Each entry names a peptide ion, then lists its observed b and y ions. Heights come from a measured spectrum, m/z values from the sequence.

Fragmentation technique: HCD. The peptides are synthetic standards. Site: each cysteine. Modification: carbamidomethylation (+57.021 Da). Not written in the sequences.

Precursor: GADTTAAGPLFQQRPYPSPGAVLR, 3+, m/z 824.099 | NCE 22
175.119 | 15 <y1>
244.093 | 15 <b3>
345.140 | 238 <b4>
446.188 | 134 <b5>
517.225 | 256 <b6>
588.262 | 259 <b7>
606.846 | 38 <y11 2+>
645.284 | 98 <b8>
670.875 | 33 <y12 2+>
707.857 | 31 <b14 2+>
734.905 | 104 <y13 2+>
796.468 | 33 <y8>
808.439 | 90 <y14 2+>
837.915 | 22 <b16 2+>
855.421 | 18 <b10>
913.507 | 529 <y16 2+>
942.018 | 1000 <y17 2+>
959.531 | 43 <y9>
977.536 | 861 <y18 2+>
1002.489 | 14 <b11>
1013.055 | 352 <y19 2+>
1056.584 | 27 <y10>
1063.579 | 167 <y20 2+>

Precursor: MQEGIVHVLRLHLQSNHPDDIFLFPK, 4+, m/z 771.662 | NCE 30
147.113 | 141 <y1>
244.166 | 1000 <y2>
260.106 | 452 <b2>
389.149 | 109 <b3>
391.234 | 144 <y3>
446.170 | 74 <b4>
504.318 | 31 <y4>
546.292 | 151 <y9 2+>
559.254 | 27 <b5>
614.822 | 27 <y10 2+>
651.386 | 26 <y5>
707.393 | 42 <b12 2+>
715.359 | 27 <y12 2+>
730.732 | 35 <y18 3+>
774.059 | 103 <b20 3+>
779.388 | 36 <y13 2+>
809.441 | 150 <y20 3+>
811.753 | 120 <b21 3+>
842.464 | 292 <y21 3+>
860.776 | 131 <b22 3+>
879.497 | 84 <y7>
898.471 | 80 <b23 3+>
899.166 | 307 <y23 3+>
904.460 | 82 <y15 2+>
928.502 | 175 <b16 2+>
942.180 | 454 <y24 3+>
979.845 | 126 <b25 3+>
984.866 | 130 <y25 3+>
994.524 | 81 <y8>
997.031 | 87 <b17 2+>
1091.577 | 210 <y9>

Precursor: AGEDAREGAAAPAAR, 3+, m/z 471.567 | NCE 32
129.066 | 177 <b2>
175.119 | 120 <y1>
207.627 | 433 <y4 2+>
243.145 | 44 <y5 2+>
246.156 | 36 <y2>
258.108 | 46 <b3>
317.193 | 112 <y3>
373.135 | 31 <b4>
393.672 | 33 <b8 2+>
414.246 | 896 <y4>
429.191 | 81 <b9 2+>
464.710 | 37 <b10 2+>
485.283 | 208 <y5>
520.783 | 544 <y11 2+>
556.320 | 173 <y6>
578.297 | 525 <y12 2+>
600.274 | 46 <b6>
642.818 | 456 <y13 2+>
671.329 | 1000 <y14 2+>
684.379 | 27 <y8>
729.316 | 35 <b7>
786.338 | 68 <b8>
813.421 | 23 <y9>
857.375 | 189 <b9>
928.412 | 153 <b10>
999.449 | 66 <b11>

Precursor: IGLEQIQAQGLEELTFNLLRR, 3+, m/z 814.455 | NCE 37
171.113 | 480 <b2>
175.119 | 393 <y1>
284.197 | 256 <b3>
331.220 | 17 <y2>
409.753 | 11 <y6 2+>
413.239 | 171 <b4>
444.304 | 13 <y3>
460.277 | 23 <y7 2+>
516.819 | 97 <y8 2+>
541.298 | 147 <b5>
557.388 | 19 <y4>
581.341 | 129 <y9 2+>
645.862 | 58 <y10 2+>
702.404 | 40 <y11 2+>
730.915 | 346 <y12 2+>
794.944 | 232 <y13 2+>
818.500 | 27 <y6>
830.462 | 729 <y14 2+>
894.492 | 1000 <y15 2+>
919.547 | 29 <y7>
951.034 | 702 <y16 2+>
1015.063 | 425 <y17 2+>
1032.631 | 49 <y8>
1079.584 | 300 <y18 2+>
1136.126 | 49 <y19 2+>
1161.674 | 39 <y9>
1164.637 | 209 <y20 2+>
1290.716 | 25 <y10>
1460.822 | 34 <y12>
1588.881 | 10 <y13>

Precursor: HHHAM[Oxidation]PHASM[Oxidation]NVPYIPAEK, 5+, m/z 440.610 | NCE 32
147.113 | 104 <y1>
222.626 | 200 <y4 2+>
242.114 | 32 <b4 2+>
275.125 | 247 <b2>
276.155 | 156 <y2>
288.794 | 21 <b7 3+>
312.473 | 14 <b8 3+>
315.632 | 26 <b5 2+>
341.484 | 133 <b9 3+>
347.193 | 191 <y3>
390.496 | 197 <b10 3+>
409.226 | 203 <y7 2+>
412.184 | 26 <b3>
428.510 | 221 <b11 3+>
432.688 | 81 <b7 2+>
444.245 | 1000 <y4>
461.533 | 34 <b12 3+>
468.206 | 50 <b8 2+>
483.221 | 15 <b4>
511.722 | 89 <b9 2+>
557.329 | 64 <y5>
585.240 | 183 <b10 2+>
589.300 | 13 <y10 2+>
630.257 | 56 <b5>
642.261 | 735 <b11 2+>
691.796 | 238 <b12 2+>
720.393 | 28 <y6>
817.445 | 86 <y7>
864.368 | 11 <b7>
935.405 | 12 <b8>

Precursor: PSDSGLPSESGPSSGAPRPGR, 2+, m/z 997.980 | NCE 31
175.119 | 28 <y1>
185.092 | 9 <b2>
300.119 | 48 <b3>
329.193 | 75 <y3>
387.151 | 15 <b4>
444.173 | 55 <b5>
557.257 | 72 <b6>
563.292 | 49 <y12 2+>
582.347 | 20 <y5>
653.384 | 17 <y6>
710.406 | 8 <y7>
719.855 | 211 <y15 2+>
776.397 | 44 <y16 2+>
797.438 | 10 <y8>
804.908 | 53 <y17 2+>
848.424 | 1000 <y18 2+>
870.384 | 30 <b9>
905.938 | 86 <y19 2+>
949.454 | 37 <y20 2+>
981.522 | 22 <y10>
1038.544 | 22 <y11>
1125.576 | 73 <y12>
1341.651 | 14 <y14>
1438.703 | 94 <y15>
1666.767 | 38 <b18>
1820.841 | 13 <b20>

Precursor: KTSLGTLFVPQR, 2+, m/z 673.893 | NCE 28
175.119 | 198 <y1>
230.150 | 262 <b2>
303.178 | 18 <y2>
317.182 | 84 <b3>
400.230 | 996 <y3>
430.266 | 215 <b4>
487.287 | 107 <b5>
499.299 | 284 <y4>
588.335 | 113 <b6>
609.846 | 48 <y11 2+>
646.367 | 608 <y5>
701.419 | 208 <b7>
759.451 | 359 <y6>
848.488 | 116 <b8>
860.499 | 312 <y7>
917.520 | 1000 <y8>
947.556 | 352 <b9>
1030.604 | 273 <y9>
1117.636 | 837 <y10>
1172.667 | 36 <b11>
1218.684 | 622 <y11>

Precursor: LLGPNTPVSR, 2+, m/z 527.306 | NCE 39
175.119 | 1000 <y1>
227.175 | 207 <b2>
262.151 | 80 <y2>
280.164 | 61 <y5 2+>
385.711 | 138 <y7 2+>
414.222 | 107 <y8 2+>
458.272 | 793 <y4>
559.320 | 166 <y5>
673.363 | 256 <y6>
770.416 | 201 <y7>
827.437 | 944 <y8>
940.521 | 108 <y9>

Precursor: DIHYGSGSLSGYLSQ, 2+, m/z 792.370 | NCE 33
147.076 | 777 <y1>
229.118 | 18 <b2>
234.108 | 1000 <y2>
347.193 | 87 <y3>
366.177 | 388 <b3>
409.177 | 5 <b8 2+>
465.719 | 11 <b9 2+>
509.235 | 14 <b10 2+>
529.241 | 189 <b4>
537.746 | 30 <b11 2+>
567.277 | 10 <y5>
586.262 | 69 <b5>
619.278 | 16 <b12 2+>
654.309 | 8 <y6>
673.294 | 66 <b6>
730.315 | 61 <b7>
817.348 | 125 <b8>
930.432 | 80 <b9>
1017.464 | 78 <b10>
1074.485 | 214 <b11>
1237.548 | 220 <b12>
1350.632 | 65 <b13>
1437.664 | 10 <b14>